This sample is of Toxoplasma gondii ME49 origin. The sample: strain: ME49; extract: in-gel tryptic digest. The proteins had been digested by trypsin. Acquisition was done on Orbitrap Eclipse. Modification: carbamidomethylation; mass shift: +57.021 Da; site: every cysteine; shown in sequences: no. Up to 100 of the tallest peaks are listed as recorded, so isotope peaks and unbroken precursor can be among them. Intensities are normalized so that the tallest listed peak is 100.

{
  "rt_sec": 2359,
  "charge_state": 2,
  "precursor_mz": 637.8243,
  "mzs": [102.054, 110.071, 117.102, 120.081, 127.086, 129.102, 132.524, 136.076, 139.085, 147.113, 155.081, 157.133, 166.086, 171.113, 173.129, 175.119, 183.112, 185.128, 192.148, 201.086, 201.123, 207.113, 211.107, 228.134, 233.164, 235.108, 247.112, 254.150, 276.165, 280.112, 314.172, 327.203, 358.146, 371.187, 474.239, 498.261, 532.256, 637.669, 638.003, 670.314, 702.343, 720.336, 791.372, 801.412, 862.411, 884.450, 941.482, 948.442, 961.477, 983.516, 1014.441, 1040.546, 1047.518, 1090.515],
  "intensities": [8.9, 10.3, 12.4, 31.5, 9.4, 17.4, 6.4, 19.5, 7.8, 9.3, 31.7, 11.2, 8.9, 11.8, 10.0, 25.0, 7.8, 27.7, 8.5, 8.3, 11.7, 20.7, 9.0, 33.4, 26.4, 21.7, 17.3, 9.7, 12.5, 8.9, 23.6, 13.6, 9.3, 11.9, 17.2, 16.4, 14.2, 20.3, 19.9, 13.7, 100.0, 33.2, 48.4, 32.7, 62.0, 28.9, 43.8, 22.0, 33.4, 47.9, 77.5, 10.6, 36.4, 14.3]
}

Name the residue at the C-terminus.
It is arginine (R).

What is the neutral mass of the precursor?
By the relation M = (m/z − 1.00728) × 2, M is 1273.634 Da.

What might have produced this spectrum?
  IAEVAASTPEMR (confidence 99%)

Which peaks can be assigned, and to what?
102.054: immonium E | 157.133: a2 | 175.119: y1 | 185.128: b2 | 314.172: b3 | 358.146: PEM internal | 532.256: y4 | 720.336: y6 | 791.372: y7 | 862.411: y8 | 961.477: y9 | 1090.515: y10

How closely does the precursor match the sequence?
From the calculated m/z, 637.8241, an error of +0.3 ppm follows.

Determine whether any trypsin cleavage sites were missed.
The peptide contains none.

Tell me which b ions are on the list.
b2 and b3.

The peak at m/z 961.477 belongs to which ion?
Identity of m/z 961.477: y9 - the last 9 residues (VAASTPEMR), charge 1+.